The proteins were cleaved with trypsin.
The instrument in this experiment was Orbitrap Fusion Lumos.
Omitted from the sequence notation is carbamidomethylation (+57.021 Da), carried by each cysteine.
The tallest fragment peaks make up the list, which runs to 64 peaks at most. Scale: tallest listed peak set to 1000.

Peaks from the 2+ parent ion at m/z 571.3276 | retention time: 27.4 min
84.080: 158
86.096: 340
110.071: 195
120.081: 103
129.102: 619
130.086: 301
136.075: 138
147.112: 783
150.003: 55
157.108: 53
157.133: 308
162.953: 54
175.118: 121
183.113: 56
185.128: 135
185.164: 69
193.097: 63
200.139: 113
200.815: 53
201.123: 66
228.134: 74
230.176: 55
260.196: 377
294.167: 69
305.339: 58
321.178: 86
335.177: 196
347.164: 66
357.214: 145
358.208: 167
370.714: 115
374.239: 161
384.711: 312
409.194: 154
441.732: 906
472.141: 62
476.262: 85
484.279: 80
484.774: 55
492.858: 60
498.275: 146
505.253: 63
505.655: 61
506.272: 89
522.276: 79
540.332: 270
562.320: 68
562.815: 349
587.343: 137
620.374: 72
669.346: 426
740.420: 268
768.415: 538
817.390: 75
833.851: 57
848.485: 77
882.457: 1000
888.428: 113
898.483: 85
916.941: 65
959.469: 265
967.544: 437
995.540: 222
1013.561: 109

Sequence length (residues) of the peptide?
Peptide length = 9 residues.

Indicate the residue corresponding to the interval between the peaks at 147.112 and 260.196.
The step is 113.084; leucine or isoleucine (L/I) has residue mass 113.084 and matches it.

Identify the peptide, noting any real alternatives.
HRDIFVNLK [0.99]

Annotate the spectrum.
immonium K-NH3 = 84.080 | immonium L/I = 86.096 | immonium H = 110.071 | immonium F = 120.081 | y(1)-H2O = 129.102 | y(1)-NH3 = 130.086 | y(1) = 147.112 | NL-CO internal = 200.139 | NL internal = 228.134 | y(2) = 260.196 | b(2) = 294.167 | b(5)++ = 335.177 | y(3)-NH3 = 357.214 | y(3) = 374.239 | b(6)++ = 384.711 | b(3) = 409.194 | b(7)++ = 441.732 | b(8)++ = 498.275 | b(4)-NH3 = 505.253 | b(4) = 522.276 | prec-H2O++ = 562.320 | prec-NH3++ = 562.815 | y(5) = 620.374 | b(5) = 669.346 | a(6) = 740.420 | b(6) = 768.415 | y(7) = 848.485 | b(7) = 882.457 | a(8) = 967.544 | b(8) = 995.540
Further peaks fit a co-eluting peptide: AIAADDPTLEK (2+), giving b(2) = 185.128 | y(5) = 587.343 | y(7) = 817.390 | y(8) = 888.428 | y(9) = 959.469